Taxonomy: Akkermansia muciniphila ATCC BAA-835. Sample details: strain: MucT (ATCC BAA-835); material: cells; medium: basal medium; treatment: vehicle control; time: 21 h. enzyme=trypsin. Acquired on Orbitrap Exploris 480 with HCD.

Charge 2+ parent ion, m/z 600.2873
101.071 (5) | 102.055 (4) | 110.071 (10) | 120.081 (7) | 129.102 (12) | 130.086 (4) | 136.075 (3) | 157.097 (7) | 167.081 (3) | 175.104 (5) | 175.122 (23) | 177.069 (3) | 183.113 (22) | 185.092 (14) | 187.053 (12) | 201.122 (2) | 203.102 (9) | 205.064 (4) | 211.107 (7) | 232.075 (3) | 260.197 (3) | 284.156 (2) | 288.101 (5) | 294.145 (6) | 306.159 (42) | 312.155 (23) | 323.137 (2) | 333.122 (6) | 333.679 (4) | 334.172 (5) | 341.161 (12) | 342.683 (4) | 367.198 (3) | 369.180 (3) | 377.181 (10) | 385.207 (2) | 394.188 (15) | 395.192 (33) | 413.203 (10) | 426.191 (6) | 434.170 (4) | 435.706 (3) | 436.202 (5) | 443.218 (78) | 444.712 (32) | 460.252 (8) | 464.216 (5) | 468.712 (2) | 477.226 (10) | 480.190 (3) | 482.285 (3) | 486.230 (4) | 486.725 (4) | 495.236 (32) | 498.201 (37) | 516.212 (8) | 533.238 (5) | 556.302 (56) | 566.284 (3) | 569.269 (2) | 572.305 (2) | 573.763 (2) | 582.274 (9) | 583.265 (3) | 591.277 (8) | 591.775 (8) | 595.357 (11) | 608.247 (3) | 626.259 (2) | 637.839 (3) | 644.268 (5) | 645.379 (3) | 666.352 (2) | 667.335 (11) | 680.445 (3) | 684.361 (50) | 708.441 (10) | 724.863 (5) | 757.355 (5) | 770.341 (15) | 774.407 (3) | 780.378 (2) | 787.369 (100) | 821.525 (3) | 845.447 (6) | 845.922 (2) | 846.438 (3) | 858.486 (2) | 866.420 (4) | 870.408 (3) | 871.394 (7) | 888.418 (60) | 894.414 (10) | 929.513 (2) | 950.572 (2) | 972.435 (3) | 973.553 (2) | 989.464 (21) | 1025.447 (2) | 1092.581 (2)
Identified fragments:
- y1, 175.122
- y2, 306.159
- y3, 443.218
- y4, 556.302
- y5, 684.361
- y5^2, 342.683
- y6, 787.369
- y6^2, 394.188
- y7, 888.418
- y7^2, 444.712
- y8, 989.464
- y8^2, 495.236
- b2, 211.107
- b3, 312.155
- b4, 413.203
- b5, 516.212
- b6, 644.268
- b7, 757.355
- b8, 894.414
- b9, 1025.447
- y3-NH3, 426.191
- y5-NH3, 667.335
- y5-NH3^2, 334.172
- y6-NH3, 770.341
- y7-H2O, 870.408
- y7-NH3, 871.394
- y7-H2O^2, 435.706
- y7-NH3^2, 436.202
- y8-NH3, 972.435
- y8-H2O^2, 486.230
- y8-NH3^2, 486.725
- b3-H2O, 294.145
- b4-H2O, 395.192
- b5-H2O, 498.201
- b6-H2O, 626.259
- a2, 183.113
- a4, 385.207
- a8, 866.420
- precursor-H2O^2, 591.277
- precursor-NH3^2, 591.775
- internal TC-CO, 177.069
- internal TT-H2O, 185.092
- internal TC-H2O, 187.053
- internal VT, 201.122
- internal TT, 203.102
- internal TC, 205.064
- internal CQ, 232.075
- internal TCQ, 333.122
- internal TTCQ, 434.170
- immonium Q, 101.071
- immonium H, 110.071
Best hit: (pyro)-QVTTCQLHMR
Probability correct: 99%
Modified residues: cyclisation to pyroglutamate on the N-terminus
Theoretical neutral mass: 1198.5587 Da
Intensity explained: 79%
Backbone bonds with an ion: 8 of 9
From protein: 4Fe-4S ferredoxin iron-sulfur binding domain protein (Amuc_0984, B2UQS8)
Position in protein: 84-93
Taxon: Akkermansia muciniphila
Precursor neutral mass: 1198.560 Da
Residues the ladder does not order: Q1-V2